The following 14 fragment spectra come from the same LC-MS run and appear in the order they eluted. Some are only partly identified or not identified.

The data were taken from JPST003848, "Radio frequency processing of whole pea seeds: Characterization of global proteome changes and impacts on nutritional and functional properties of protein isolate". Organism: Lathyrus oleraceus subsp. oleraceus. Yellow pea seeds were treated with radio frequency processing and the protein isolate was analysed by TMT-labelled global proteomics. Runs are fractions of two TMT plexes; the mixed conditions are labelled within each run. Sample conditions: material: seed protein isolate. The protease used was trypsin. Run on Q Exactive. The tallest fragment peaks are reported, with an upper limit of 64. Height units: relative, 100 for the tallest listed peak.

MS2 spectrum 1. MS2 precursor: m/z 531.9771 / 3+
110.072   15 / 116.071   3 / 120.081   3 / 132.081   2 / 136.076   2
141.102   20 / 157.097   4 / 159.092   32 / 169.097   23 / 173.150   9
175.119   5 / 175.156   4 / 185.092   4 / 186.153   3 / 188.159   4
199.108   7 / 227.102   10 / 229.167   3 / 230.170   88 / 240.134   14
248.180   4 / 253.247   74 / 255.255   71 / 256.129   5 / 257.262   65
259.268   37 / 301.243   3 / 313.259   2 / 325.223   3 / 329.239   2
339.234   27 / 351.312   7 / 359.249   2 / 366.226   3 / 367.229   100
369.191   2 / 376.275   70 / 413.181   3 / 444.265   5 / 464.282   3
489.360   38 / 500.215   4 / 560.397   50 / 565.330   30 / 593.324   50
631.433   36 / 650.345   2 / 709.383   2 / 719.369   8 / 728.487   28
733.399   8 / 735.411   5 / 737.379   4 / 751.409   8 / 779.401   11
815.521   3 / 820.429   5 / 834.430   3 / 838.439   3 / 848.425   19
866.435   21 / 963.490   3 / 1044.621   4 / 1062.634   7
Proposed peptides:
  [+229.1629]-HPEWSPAAIK[+229.1629]: 99%
What each peak is: 110.07 is H immonium, 141.10 is internal PA-CO, 157.10 is internal SP-CO, 159.09 is W immonium, 169.10 is internal PA, 185.09 is internal SP, 199.11 is internal PE-CO, 227.10 is internal PE, 230.17 is intact tag, 240.13 is internal PAA, 256.13 is internal SPA, 339.23 is a1, 359.25 is y1-NH3, 367.23 is b1, 376.28 is y1, 413.18 is internal PEW, 464.28 is b2, 489.36 is y2, 500.22 is internal PEWS, 560.40 is y3, 565.33 is a3, 593.32 is b3, 631.43 is y4, 728.49 is y5, 751.41 is a4, 779.40 is b4, 815.52 is y6, 838.44 is a5, 848.43 is b5-H2O, 866.44 is b5, 963.49 is b6

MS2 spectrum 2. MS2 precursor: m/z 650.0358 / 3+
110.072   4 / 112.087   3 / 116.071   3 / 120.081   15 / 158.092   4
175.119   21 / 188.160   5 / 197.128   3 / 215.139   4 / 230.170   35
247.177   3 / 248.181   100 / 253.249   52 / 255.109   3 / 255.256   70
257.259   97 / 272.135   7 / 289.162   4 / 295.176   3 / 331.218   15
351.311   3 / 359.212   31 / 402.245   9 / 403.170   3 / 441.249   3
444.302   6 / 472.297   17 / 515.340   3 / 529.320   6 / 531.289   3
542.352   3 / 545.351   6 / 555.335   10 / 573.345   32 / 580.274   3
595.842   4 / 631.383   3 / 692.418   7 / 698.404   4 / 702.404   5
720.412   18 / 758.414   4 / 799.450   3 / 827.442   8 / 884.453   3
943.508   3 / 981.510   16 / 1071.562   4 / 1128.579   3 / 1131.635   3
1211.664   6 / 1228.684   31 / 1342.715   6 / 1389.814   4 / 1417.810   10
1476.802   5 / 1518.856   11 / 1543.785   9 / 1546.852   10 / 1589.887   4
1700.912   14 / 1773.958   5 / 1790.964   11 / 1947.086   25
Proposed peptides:
  [+229.1629]-EAFR[+14.0157]QSVVNTLERR: 30%
What each peak is: 112.09 is R-NH3 immonium, 120.08 is F immonium, 158.09 is y1-NH3, 175.12 is y1, 230.17 is intact tag, 331.22 is y2, 359.21 is b1, 555.34 is y4-H2O, 573.35 is y4, 1518.86 is y12, 1589.89 is y13, 1773.96 is b13

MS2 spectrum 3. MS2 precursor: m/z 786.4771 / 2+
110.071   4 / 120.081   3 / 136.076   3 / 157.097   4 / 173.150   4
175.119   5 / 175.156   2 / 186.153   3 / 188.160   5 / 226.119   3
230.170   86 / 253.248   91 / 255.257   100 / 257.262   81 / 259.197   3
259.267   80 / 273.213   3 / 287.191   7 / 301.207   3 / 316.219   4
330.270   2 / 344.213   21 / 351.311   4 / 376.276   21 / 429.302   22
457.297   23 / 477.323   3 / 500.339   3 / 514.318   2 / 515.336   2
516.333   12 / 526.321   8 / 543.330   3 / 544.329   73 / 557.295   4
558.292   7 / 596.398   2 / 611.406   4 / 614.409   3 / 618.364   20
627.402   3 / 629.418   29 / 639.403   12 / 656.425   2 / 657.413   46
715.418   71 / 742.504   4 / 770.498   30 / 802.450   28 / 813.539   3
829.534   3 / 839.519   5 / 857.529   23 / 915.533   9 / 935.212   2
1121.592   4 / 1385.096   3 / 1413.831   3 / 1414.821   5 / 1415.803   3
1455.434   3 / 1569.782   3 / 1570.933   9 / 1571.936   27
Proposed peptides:
  [+229.1629]-GGLSIISPP[+15.9949]EK[+229.1629]: 75%
What each peak is: 230.17 is intact tag, 259.20 is a1, 287.19 is b1, 316.22 is a2, 344.21 is b2, 376.28 is y1, 429.30 is a3, 457.30 is b3, 516.33 is a4, 526.32 is b4-H2O, 544.33 is b4, 618.36 is y3, 629.42 is a5, 639.40 is b5-H2O, 657.41 is b5, 715.42 is y4, 742.50 is a6, 770.50 is b6, 802.45 is y5, 829.53 is a7, 839.52 is b7-H2O, 857.53 is b7, 915.53 is y6, 1571.94 is p

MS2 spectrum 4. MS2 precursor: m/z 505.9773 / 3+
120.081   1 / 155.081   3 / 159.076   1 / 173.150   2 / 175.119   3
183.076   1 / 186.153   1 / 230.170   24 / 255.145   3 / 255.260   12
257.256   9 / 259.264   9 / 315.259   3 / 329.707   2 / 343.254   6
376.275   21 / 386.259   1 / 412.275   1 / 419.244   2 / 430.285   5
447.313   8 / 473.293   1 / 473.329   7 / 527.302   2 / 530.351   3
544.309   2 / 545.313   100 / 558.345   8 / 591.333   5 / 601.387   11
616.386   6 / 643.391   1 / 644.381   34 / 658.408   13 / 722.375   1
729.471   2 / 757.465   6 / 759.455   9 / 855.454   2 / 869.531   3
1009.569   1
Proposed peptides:
  [+229.1629]-LSDVLTGAT[-18.0106]AK[+229.1629]: 90%
What each peak is: 155.08 is internal AT[-18.0106], 159.08 is internal TG, 230.17 is intact tag, 315.26 is a1, 329.71 is y5^2, 343.25 is b1, 376.28 is y1, 412.28 is b2-H2O, 430.29 is b2, 447.31 is y2, 527.30 is b3-H2O, 530.35 is y3, 545.31 is b3, 601.39 is y4, 616.39 is a4, 644.38 is b4, 658.41 is y5, 729.47 is a5, 757.47 is b5, 759.46 is y6

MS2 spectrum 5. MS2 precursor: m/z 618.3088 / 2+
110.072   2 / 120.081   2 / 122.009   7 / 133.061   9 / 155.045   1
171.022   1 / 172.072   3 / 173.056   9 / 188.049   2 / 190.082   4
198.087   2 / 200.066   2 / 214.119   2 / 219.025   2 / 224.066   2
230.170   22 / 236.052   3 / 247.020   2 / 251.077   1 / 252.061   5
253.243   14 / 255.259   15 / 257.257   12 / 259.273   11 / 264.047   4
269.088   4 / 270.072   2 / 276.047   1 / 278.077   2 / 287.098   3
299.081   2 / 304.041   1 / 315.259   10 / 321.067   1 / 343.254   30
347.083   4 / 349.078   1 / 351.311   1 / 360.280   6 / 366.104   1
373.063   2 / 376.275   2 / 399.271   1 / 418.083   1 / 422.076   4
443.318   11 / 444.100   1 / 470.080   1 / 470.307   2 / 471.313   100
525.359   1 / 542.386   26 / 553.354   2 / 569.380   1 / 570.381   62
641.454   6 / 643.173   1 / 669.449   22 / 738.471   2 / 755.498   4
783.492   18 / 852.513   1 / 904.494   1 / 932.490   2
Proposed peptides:
  [+229.1629]-LQVVNC[+45.9877]NGN: 90%
What each peak is: 133.06 is y1, 172.07 is y2-H2O, 173.06 is y2-NH3, 190.08 is y2, 214.12 is internal VN, 230.17 is intact tag, 236.05 is internal NC[+45.9877]-CO, 264.05 is internal NC[+45.9877], 287.10 is y3-NH3, 315.26 is a1, 321.07 is internal C[+45.9877]NG, 343.25 is b1, 443.32 is a2, 471.31 is b2, 542.39 is a3, 553.35 is b3-NH3, 570.38 is b3, 641.45 is a4, 669.45 is b4, 755.50 is a5, 783.49 is b5, 904.49 is a6, 932.49 is b6

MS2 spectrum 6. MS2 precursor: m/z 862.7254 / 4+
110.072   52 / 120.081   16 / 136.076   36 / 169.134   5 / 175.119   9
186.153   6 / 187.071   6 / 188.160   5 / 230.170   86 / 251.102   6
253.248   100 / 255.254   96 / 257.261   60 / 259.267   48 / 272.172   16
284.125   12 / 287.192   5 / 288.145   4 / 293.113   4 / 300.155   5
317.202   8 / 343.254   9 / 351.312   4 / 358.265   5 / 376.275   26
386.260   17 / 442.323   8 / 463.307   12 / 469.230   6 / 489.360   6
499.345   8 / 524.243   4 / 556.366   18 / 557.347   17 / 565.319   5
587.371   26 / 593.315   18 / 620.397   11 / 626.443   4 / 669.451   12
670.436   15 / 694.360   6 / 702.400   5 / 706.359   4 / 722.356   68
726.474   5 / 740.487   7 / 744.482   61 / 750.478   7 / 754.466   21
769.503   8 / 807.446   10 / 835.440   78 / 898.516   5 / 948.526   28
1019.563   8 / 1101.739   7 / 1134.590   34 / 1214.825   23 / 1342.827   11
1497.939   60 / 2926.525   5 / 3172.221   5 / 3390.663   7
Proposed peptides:
  [+229.1629]-SFEELIADYESGELHPADLK[+229.1629]PALSK[+229.1629] isolated at M+1: 99%
What each peak is: 110.07 is H immonium, 120.08 is F immonium, 136.08 is Y immonium, 187.07 is internal AD, 230.17 is intact tag, 284.13 is internal PAD, 293.11 is internal YE, 300.16 is internal IAD, 317.20 is b1, 358.27 is y1-H2O, 376.28 is y1, 463.31 is y2, 565.32 is a3, 593.32 is b3, 694.36 is a4, 722.36 is b4, 726.47 is y5-H2O, 744.48 is y5, 754.47 is internal PADLK[+229.1629], 807.45 is a5, 835.44 is b5, 948.53 is b6, 1019.56 is b7, 1101.74 is y6, 1134.59 is b8, 1214.83 is y7, 1497.94 is y10

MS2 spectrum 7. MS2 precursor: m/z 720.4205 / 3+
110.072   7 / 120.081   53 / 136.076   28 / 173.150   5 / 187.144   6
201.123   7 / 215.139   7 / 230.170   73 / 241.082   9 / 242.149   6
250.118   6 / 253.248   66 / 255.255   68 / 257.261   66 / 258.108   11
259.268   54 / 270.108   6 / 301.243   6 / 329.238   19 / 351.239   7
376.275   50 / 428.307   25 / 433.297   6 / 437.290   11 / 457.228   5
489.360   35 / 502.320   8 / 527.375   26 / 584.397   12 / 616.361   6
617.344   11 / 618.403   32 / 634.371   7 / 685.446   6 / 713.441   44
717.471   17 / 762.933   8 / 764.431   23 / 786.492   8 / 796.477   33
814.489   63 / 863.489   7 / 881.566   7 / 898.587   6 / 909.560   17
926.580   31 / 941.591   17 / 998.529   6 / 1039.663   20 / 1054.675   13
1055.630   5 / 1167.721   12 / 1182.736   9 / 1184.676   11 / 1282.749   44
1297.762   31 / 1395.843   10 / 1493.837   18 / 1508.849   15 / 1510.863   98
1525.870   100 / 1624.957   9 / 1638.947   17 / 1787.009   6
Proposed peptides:
  [+229.1629]-VVVGETLQEIVFNS[-18.0106]GK[+229.1629]: 35%
What each peak is: 120.08 is F immonium, 230.17 is intact tag, 301.24 is a1, 329.24 is b1, 376.28 is y1, 428.31 is b2, 433.30 is y2, 502.32 is y3, 527.38 is b3, 584.40 is b4, 616.36 is y4, 685.45 is a5, 713.44 is b5, 786.49 is a6, 796.48 is b6-H2O, 814.49 is b6, 909.56 is b7-H2O, 1055.63 is b8, 1184.68 is b9, 1297.76 is b10, 1525.87 is b12-H2O

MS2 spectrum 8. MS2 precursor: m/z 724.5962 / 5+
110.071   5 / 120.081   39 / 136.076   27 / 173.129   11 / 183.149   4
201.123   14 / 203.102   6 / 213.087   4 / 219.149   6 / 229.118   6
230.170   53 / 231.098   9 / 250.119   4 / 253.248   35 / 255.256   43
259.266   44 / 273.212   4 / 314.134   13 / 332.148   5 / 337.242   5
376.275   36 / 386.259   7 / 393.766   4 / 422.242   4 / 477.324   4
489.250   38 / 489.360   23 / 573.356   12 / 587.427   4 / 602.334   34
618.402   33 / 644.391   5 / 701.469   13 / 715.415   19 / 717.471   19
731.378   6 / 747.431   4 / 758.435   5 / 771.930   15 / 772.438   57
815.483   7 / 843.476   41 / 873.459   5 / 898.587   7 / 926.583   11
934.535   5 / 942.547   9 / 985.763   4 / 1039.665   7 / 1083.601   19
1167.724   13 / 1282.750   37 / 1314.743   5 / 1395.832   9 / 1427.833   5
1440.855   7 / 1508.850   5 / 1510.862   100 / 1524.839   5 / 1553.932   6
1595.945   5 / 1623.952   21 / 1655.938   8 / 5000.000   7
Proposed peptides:
  [+229.1629]-GSDILGAVTETVSDIGSSM[+15.9949]IK[+229.1629]PIDNANT[-18.0106]K[+229.1629]: 60%
What each peak is: 230.17 is intact tag, 376.28 is y1, 489.25 is b3, 573.36 is y3, 602.33 is b4, 644.39 is y4, 715.42 is b5, 758.44 is y5, 772.44 is b6, 815.48 is a7, 843.48 is b7, 873.46 is y6, 942.55 is b8, 1083.60 is y8, 1440.86 is y9, 1553.93 is y10

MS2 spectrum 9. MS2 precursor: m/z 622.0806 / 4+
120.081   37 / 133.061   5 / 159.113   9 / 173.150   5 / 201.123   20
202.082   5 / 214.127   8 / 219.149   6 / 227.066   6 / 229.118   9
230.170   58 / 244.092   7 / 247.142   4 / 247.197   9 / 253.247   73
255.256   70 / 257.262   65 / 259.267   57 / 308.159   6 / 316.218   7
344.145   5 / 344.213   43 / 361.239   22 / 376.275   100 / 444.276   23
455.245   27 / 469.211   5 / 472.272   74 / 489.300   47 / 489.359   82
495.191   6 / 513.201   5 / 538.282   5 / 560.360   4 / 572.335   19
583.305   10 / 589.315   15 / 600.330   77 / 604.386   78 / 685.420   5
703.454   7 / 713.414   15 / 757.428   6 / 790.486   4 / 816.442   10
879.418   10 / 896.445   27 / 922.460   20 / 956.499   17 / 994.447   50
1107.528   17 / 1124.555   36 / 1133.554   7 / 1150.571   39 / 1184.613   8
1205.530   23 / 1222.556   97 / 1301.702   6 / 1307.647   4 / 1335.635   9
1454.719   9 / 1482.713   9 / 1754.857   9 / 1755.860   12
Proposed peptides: no reliable match

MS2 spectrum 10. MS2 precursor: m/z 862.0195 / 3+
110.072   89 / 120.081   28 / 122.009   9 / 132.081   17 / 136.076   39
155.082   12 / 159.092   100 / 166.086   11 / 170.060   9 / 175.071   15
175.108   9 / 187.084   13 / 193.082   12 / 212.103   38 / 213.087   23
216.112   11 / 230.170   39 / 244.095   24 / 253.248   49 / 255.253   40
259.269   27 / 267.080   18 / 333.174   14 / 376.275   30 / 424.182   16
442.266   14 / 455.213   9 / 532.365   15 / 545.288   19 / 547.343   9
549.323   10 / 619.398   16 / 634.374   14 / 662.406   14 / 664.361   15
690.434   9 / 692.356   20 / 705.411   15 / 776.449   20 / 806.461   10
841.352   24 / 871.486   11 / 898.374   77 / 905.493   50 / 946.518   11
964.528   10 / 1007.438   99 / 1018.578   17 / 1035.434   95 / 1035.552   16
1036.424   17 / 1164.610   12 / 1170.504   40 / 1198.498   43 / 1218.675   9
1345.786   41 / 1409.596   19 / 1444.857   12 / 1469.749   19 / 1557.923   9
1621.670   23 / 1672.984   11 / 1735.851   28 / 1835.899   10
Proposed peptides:
  [+229.1629]-GSGNFC[+45.9877]GHYPNPDIEYGWC[+45.9877]F: 90%
What each peak is: 110.07 is H immonium, 120.08 is F immonium, 136.08 is Y immonium, 159.09 is W immonium, 166.09 is y1, 230.17 is intact tag, 424.18 is internal PNPD, 455.21 is internal PDIE, 545.29 is b4, 664.36 is a5, 692.36 is b5, 841.35 is b6, 898.37 is b7, 1007.44 is a8, 1035.43 is b8, 1170.50 is a9, 1198.50 is b9, 1409.60 is b11, 1621.67 is b13

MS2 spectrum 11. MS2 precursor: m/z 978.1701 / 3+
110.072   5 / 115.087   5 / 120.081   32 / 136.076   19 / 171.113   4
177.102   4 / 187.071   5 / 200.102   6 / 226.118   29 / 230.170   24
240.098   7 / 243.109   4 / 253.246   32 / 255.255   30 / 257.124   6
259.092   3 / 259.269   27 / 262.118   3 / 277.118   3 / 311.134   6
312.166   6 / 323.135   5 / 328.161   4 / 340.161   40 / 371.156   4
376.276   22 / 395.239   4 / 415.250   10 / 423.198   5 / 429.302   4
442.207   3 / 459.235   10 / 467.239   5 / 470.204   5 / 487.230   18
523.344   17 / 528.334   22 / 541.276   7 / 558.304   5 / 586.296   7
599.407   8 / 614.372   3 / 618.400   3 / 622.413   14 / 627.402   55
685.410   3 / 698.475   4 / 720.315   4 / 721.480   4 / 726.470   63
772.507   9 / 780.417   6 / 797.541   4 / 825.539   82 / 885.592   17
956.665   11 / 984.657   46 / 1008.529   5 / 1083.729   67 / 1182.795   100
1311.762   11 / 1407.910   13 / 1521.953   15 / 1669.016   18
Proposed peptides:
  [+229.1629]-GQLVVVPQNFVVAEQAGEEEGLEYV: 75%
What each peak is: 120.08 is F immonium, 136.08 is Y immonium, 230.17 is intact tag, 257.12 is internal QAG, 340.16 is internal PQN, 415.25 is b2, 487.23 is internal PQNF, 528.33 is b3, 586.30 is internal PQNFV, 599.41 is a4, 627.40 is b4, 698.48 is a5, 726.47 is b5, 797.54 is a6, 825.54 is b6, 1311.76 is b10

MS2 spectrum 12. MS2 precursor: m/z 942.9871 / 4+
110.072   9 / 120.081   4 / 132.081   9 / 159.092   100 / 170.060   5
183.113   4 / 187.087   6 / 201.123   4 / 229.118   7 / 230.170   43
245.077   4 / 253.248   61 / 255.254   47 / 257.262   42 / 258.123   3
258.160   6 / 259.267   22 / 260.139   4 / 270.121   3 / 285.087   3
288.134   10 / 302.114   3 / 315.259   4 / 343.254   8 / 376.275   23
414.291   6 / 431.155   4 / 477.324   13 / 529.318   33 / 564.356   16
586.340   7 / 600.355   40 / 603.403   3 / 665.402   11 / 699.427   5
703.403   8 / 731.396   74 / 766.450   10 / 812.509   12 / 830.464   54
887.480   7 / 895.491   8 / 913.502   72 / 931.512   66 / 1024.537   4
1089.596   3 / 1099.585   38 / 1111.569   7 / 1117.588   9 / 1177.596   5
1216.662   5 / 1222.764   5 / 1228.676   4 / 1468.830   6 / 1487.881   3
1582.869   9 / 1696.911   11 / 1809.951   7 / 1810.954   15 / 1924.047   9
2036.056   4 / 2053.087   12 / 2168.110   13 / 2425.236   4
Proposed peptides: none found

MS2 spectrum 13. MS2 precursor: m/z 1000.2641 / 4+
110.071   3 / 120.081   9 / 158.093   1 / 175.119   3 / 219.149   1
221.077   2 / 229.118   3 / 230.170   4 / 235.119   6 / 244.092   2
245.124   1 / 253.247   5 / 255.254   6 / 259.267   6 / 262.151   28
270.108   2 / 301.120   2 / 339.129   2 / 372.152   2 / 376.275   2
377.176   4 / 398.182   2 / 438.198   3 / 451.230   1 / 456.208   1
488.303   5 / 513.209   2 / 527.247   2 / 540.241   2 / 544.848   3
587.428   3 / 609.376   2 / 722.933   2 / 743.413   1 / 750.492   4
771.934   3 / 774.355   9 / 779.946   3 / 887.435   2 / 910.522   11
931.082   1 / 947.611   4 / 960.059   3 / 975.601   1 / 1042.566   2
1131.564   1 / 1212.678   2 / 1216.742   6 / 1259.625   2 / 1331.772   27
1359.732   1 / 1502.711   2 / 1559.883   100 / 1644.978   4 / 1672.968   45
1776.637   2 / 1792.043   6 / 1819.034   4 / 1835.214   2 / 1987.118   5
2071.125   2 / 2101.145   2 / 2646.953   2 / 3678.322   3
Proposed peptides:
  [+229.1629]-K[+229.1629]YPQLQDLDLFVSC[+45.9877]VEINEGALMLPHYN[+0.9840]SR: 90%
What each peak is: 110.07 is H immonium, 120.08 is F immonium, 158.09 is y1-NH3, 175.12 is y1, 229.12 is internal DL, 230.17 is intact tag, 235.12 is internal PH, 244.09 is internal QD, 245.12 is y2-NH3, 262.15 is y2, 372.15 is internal NEGA, 377.18 is y3, 398.18 is internal PHY, 488.30 is b4^2, 513.21 is internal PHYN[+0.9840], 540.24 is y4, 544.85 is b5^2, 587.43 is b1, 722.93 is b8^2, 750.49 is b2, 771.93 is b9-NH3^2, 774.36 is y6, 887.44 is y7, 910.52 is b11^2, 947.61 is a4, 960.06 is b12^2, 975.60 is b4, 1131.56 is y9, 1216.74 is b6, 1259.63 is y11, 1331.77 is b7, 1502.71 is y13, 1559.88 is b9, 1644.98 is a10, 1672.97 is b10

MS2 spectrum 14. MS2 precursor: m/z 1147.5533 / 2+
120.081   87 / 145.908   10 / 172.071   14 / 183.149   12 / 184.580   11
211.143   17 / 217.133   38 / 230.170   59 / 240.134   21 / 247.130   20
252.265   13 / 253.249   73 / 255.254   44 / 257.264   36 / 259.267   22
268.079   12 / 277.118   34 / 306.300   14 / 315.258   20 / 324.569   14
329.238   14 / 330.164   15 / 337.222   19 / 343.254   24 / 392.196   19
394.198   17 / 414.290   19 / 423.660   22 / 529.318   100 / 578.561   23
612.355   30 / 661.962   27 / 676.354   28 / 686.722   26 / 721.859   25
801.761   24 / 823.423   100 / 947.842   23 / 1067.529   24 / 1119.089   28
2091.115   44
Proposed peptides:
  [+229.1629]-IADM[+15.9949]FPFFEGTVFENGID: 80%
What each peak is: 120.08 is F immonium, 230.17 is intact tag, 247.13 is y2, 315.26 is a1, 343.25 is b1, 392.20 is internal FPF, 414.29 is b2, 529.32 is b3, 612.36 is b4-CH4SO, 676.35 is b4, 823.42 is b5